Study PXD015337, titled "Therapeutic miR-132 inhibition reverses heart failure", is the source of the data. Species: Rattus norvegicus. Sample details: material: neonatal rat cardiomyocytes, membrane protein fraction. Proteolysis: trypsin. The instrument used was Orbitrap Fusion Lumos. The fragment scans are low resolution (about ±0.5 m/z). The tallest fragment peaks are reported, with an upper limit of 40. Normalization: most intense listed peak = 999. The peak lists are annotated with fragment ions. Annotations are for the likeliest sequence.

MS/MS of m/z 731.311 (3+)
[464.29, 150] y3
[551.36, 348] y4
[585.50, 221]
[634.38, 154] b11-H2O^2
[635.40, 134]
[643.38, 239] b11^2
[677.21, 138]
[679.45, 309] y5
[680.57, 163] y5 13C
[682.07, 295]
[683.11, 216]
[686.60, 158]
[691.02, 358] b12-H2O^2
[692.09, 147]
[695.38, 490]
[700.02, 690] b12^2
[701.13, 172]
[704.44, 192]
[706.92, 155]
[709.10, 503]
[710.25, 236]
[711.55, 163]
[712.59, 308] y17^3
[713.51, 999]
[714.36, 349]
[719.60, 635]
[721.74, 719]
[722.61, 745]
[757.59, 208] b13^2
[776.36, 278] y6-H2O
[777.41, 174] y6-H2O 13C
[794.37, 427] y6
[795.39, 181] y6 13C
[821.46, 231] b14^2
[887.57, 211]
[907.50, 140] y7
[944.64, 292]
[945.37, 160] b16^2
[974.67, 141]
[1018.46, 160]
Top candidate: GRYLEC[+57.0215]ASC[+57.0215]TSLDQSC[+57.0215]ER (very likely, 90%)
Monoisotopic mass: 2190.9092 Da
Cleavages seen: 7 of 17
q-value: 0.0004
Observed mass: 2190.911 Da